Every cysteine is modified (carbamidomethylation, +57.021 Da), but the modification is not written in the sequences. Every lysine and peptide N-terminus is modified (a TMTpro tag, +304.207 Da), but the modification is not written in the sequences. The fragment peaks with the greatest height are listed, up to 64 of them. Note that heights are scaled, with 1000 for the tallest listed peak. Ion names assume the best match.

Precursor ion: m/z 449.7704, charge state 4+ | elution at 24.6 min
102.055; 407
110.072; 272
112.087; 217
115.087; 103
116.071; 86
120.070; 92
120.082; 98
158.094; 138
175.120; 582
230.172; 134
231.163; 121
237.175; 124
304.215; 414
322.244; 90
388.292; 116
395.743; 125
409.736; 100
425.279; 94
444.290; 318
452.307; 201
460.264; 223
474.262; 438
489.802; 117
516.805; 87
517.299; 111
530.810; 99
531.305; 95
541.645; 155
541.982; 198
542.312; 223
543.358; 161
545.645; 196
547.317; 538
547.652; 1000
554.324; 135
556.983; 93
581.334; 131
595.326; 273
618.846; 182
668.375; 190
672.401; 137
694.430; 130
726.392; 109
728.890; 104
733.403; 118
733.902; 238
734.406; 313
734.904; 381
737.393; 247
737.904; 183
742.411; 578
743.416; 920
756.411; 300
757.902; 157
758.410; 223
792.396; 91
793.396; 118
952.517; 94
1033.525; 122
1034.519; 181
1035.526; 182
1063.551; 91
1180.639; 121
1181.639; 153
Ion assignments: 102.055: imm(E) | 112.087: imm(R-NH3) | 158.094: y1-NH3 | 175.120: y1 | 231.163: b1²⁺ | 304.215: y2²⁺ | 409.736: b4²⁺ | 425.279: y4²⁺ | 474.262: b5²⁺ | 489.802: y5²⁺ | 530.810: b6²⁺ | 543.358: b2-NH3 | 554.324: y6²⁺ | 595.326: b7²⁺ | 618.846: y7²⁺ | 668.375: y8²⁺ | 672.401: b3-NH3
Leading candidate: RVEEELEKR
Probability: 99%
Next best: none in contention
PTMs: only the fixed ones | Precursor error: +4.2 ppm | Protein match: Arginine and glutamate-rich protein 1 (Arglu1, Q3UL36) | Neutral mass: 1795.052 Da | Order taken from the database: none

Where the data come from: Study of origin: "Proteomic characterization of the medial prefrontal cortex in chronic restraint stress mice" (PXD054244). The sample was taken from Mus musculus. Protein digestion was performed with trypsin. Tandem mass spectra were obtained on Orbitrap Fusion Lumos.